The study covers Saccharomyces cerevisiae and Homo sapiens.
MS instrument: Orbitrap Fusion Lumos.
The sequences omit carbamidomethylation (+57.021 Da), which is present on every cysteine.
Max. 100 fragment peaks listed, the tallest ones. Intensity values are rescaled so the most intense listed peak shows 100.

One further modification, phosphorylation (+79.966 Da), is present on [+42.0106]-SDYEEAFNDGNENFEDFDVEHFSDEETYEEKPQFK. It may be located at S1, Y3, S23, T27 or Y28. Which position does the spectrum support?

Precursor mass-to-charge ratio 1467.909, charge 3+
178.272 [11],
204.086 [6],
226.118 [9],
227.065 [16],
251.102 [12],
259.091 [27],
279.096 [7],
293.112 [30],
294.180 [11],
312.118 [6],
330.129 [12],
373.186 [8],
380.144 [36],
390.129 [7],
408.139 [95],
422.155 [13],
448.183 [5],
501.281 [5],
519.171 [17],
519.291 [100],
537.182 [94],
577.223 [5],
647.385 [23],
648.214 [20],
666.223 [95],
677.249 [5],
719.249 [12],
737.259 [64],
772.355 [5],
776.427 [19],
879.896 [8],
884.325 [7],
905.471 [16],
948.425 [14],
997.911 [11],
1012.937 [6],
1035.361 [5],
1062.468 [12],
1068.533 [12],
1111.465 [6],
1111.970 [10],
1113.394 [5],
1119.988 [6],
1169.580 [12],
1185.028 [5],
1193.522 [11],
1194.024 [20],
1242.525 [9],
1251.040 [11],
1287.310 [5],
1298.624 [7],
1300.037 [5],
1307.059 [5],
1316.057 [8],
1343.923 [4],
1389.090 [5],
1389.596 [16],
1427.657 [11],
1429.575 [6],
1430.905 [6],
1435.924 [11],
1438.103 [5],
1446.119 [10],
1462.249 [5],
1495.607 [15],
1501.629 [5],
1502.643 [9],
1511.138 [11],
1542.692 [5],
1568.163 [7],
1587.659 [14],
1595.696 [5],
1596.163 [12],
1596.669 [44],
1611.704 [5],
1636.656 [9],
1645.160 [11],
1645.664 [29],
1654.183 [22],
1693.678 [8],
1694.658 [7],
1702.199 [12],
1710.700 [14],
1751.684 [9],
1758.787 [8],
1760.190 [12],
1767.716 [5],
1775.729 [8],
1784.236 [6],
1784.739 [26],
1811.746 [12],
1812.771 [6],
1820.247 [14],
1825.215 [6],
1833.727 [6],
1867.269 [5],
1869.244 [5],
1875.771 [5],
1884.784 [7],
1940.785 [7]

Site assignment: S23 ([+42.0106]-SDYEEAFNDGNENFEDFDVEHFS[+79.9663]DEETYEEKPQFK). Evidence: y9 at 1169.580, y10 at 1298.624 and y11 at 1427.657. Fits S23. Does not fit T27. y8 at 1068.533, y9 at 1169.580 and y11 at 1427.657: consistent with S23, not with Y28. S23 accounts for b3 at 408.139, b4 at 537.182 and b5 at 666.223, which Y3 cannot do.

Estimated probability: 99%
Labelled peaks: 226.118 (int(PQ)) | 227.065 (b2-H2O) | 251.102 (int(DY-CO)) | 259.091 (int(EE)) | 279.096 (int(DY)) | 293.112 (int(YE)) | 294.180 (y2) | 312.118 (int(EEA-H2O)) | 330.129 (int(EEA)) | 373.186 (int(PQF)) | 380.144 (a3) | 390.129 (b3-H2O) | 408.139 (b3) | 422.155 (int(YEE)) | 448.183 (int(AFND)) | 501.281 (y4-H2O) | 519.171 (b4-H2O) | 519.291 (y4) | 537.182 (b4) | 647.385 (y5) | 648.214 (b5-H2O) | 666.223 (b5) | 719.249 (b6-H2O) | 737.259 (b6) | 776.427 (y6) | 879.896 (y14-H3PO4^2) | 884.325 (b7) | 905.471 (y7) | 948.425 (y15-H3PO4^2) | 1012.937 (y16-H3PO4^2) | 1062.468 (y17-H3PO4^2) | 1068.533 (y8) | 1111.465 (y17^2) | 1111.970 (y17^2 isotope) | 1113.394 (b9) | 1119.988 (y18-H3PO4^2) | 1169.580 (y9) | 1193.522 (y19-H3PO4^2) | 1194.024 (y19-H3PO4^2 isotope) | 1242.525 (y19^2) | 1251.040 (y20-H3PO4^2) | 1298.624 (y10) | 1300.037 (y20^2) | 1389.090 (y22-H3PO4^2) | 1427.657 (y11) | 1429.575 (y22-NH3^2) | 1446.119 (y23-H3PO4^2) | 1542.692 (y12) | 1596.163 (y26-H3PO4^2) | 1596.669 (y26-H3PO4^2 isotope) | 1611.704 (y13-H3PO4) | 1636.656 (y26-NH3^2) | 1645.160 (y26^2) | 1645.664 (y26^2 isotope) | 1693.678 (y27-H2O^2) | 1710.700 (y28-H3PO4^2) | 1758.787 (y14-H3PO4) | 1784.236 (y29-H3PO4^2)